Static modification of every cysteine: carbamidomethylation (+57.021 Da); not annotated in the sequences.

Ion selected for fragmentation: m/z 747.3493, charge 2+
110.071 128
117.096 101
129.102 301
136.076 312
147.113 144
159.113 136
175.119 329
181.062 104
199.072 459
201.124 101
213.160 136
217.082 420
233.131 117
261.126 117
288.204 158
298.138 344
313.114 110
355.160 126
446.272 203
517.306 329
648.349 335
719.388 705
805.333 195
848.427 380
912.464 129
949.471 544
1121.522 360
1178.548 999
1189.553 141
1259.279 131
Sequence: ESVGGDTEAMASALR (confidence 99%)
PTMs: none | Calculated mass: 1492.6828 Da | Mass error: +0.9 ppm | Matched intensity: 70% | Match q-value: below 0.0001 | Organism: Mus musculus | Measured neutral mass: 1492.684 Da | Stretches of unproven order: E1-S2, G5-D6, S12-A13
What each peak is: 175.119 (y1); 288.204 (y2); 446.272 (y4); 517.306 (y5); 648.349 (y6); 719.388 (y7); 848.427 (y8); 949.471 (y9); 1121.522 (y11); 1178.548 (y12); 217.082 (b2); 199.072 (b2-H2O); 298.138 (b3-H2O); 355.160 (b4-H2O)

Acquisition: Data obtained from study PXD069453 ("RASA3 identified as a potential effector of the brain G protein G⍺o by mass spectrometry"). The biological source of the sample is Mus musculus. Recorded for this sample: material: whole brain lysate immunoprecipitate; treatment: control IgG IP; extract: gel plug in-gel tryptic digest. Enzyme: trypsin. Analysis was carried out on Q Exactive Plus.